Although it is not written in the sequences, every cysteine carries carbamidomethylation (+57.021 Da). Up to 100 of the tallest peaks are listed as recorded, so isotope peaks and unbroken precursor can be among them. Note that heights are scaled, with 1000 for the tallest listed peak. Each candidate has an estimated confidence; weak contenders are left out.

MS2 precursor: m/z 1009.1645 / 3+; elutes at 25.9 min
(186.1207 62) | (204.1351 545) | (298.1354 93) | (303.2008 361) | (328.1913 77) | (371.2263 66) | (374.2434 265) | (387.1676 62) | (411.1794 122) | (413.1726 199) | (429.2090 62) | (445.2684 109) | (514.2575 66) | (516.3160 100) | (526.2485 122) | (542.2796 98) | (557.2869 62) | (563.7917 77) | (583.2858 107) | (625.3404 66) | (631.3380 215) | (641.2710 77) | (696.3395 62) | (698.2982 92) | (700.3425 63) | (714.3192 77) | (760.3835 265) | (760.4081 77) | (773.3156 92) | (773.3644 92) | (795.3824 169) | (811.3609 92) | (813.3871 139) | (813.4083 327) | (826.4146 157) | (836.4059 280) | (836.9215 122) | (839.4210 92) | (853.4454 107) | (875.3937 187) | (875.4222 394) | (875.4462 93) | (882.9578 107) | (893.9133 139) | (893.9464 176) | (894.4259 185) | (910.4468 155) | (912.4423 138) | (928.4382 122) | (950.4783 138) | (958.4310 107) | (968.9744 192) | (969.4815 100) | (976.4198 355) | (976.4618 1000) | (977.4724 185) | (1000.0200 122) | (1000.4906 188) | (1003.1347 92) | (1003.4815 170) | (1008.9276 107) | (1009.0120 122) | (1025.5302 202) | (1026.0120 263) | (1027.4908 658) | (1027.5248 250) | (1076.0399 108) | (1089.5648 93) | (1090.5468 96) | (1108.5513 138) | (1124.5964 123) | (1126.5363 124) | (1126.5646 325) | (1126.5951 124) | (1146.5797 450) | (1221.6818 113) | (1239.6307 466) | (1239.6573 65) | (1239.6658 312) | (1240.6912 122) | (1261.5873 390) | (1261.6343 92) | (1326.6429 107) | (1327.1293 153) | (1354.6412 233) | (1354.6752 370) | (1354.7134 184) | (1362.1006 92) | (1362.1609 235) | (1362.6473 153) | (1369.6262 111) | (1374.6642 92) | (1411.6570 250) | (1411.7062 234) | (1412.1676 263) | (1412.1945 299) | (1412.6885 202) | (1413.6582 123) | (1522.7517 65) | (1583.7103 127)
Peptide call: ELADLDGVDVVIDPAELDGITDEDAAAVGK (near certain)
Chemical formula: C129H209N31O52; Calculated mass: 3024.4663 Da; Precursor error: +1.8 ppm; Bond coverage: 23 of 29; Order taken from the database: E1-D4, D6-G7, P14-A15, G29-K30
Explained peaks: 186.1207 y2-H2O | 204.1351 y2 | 298.1354 int PAE | 303.2008 y3 | 328.1913 int VID | 374.2434 y4 | 411.1794 b4-H2O | 413.1726 int DPAE | 429.2090 b4 | 445.2684 y5 | 516.3160 y6 | 526.2485 int PAELD | 542.2796 b5 | 631.3380 y7 | 696.3395 b7-H2O | 714.3192 b7 | 760.3835 y8 | 795.3824 b8-H2O | 813.4083 b8 | 836.4059 y17++ | 836.9215 y17++ 13C | 875.4222 y9 | 893.9133 y18++ | 894.4259 y18++ 13C | 910.4468 b9-H2O | 928.4382 b9 | 950.4783 y19++ | 958.4310 y10-H2O | 976.4618 y10 | 977.4724 y10 13C | 1000.0200 y20++ | 1003.1347 p-H2O+++ | 1003.4815 p-NH3+++ | 1027.4908 b10 | 1089.5648 y11 | 1108.5513 b11-H2O | 1126.5646 b11 | 1146.5797 y12 | 1221.6818 b12-H2O | 1239.6573 b12 | 1261.5873 y13 | 1354.6752 b13 | 1374.6642 y14 | 1522.7517 b15

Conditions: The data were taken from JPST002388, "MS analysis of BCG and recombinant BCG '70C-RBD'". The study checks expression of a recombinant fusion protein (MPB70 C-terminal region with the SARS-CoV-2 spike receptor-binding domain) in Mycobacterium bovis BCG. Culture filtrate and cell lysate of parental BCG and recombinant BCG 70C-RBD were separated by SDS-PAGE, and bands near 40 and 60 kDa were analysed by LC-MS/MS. Proteins were digested with trypsin. Acquired on TripleTOF 5600.